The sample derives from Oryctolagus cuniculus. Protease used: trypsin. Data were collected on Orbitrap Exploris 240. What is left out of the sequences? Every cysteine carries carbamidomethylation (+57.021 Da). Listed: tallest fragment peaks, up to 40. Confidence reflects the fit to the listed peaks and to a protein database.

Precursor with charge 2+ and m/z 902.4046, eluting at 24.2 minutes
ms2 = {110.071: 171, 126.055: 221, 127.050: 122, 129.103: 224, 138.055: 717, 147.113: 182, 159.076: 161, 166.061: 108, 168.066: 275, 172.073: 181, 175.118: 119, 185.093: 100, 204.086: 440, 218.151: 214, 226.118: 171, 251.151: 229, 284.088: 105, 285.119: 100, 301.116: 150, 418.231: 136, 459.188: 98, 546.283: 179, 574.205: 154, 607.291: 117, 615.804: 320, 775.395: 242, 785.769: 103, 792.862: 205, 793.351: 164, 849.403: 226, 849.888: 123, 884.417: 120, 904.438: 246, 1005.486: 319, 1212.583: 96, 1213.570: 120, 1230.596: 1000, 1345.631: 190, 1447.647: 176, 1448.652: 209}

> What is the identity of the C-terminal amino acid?
K (lysine).

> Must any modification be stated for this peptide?
None to report.

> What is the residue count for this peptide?
It has 17 residues.

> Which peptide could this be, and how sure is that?
1. SAGNEDPQTETQQAEAK (0.99)

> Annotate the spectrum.
129.103  y1-18
147.113  y1
159.076  b2
172.073  int(GN)
218.151  y2
226.118  int(PQ)
301.116  int(GNE)
418.231  y4
459.188  b5
546.283  y5
574.205  b6
607.291  y11-17^2
615.804  y11^2
775.395  y7
849.888  y16-18^2
904.438  y8
1005.486  y9
1212.583  y11-18
1213.570  y11-17
1230.596  y11
1345.631  y12

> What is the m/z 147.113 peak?
The peak at m/z 147.113 is the ion y1, which here means the last residue (K), charge 1+.